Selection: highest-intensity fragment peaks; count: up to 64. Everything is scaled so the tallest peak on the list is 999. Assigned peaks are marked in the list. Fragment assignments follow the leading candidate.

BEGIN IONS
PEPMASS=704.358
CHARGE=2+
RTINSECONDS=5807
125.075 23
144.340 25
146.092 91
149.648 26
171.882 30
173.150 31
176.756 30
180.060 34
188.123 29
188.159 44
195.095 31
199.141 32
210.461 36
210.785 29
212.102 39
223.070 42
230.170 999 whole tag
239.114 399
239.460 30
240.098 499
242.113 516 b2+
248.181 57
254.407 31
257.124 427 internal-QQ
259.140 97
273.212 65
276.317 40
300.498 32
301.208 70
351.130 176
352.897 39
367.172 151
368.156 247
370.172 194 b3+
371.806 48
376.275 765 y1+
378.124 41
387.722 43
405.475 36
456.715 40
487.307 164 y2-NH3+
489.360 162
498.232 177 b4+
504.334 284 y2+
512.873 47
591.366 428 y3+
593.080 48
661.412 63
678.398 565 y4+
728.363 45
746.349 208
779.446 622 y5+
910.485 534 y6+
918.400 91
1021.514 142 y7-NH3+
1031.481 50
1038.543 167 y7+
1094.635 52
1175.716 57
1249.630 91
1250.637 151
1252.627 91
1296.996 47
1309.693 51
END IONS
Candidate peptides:
1. [Acetyl]-AQQQMTSSQK[TMT6plex] (almost certain, 99%)
Modifications: acetylation on the N-terminus and a TMT 6/10/11-plex tag on K10
Calculated monoisotopic mass: 1406.7027 Da
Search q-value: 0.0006
Source protein: Ubiquitin-conjugating enzyme E2 R2 (UBE2R2, Q712K3)
Residues: 2-11
Taxon: Homo sapiens
Neutral mass: 1406.701 Da

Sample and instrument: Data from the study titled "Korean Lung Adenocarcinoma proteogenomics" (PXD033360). The sample originates from Homo sapiens. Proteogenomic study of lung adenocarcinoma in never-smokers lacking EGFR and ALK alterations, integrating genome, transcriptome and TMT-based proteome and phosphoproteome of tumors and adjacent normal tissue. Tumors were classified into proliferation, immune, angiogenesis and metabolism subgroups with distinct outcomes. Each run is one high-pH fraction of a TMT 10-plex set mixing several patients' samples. Conditions of this sample: material: lung tissue; clinical group: never-smoker lung adenocarcinoma without EGFR or ALK alteration; extract: tryptic peptides, high-pH reversed-phase fraction, global proteome; fraction: 15. The sample was digested using trypsin. Mass spectrometer: Q Exactive. Fragmentation method: HCD.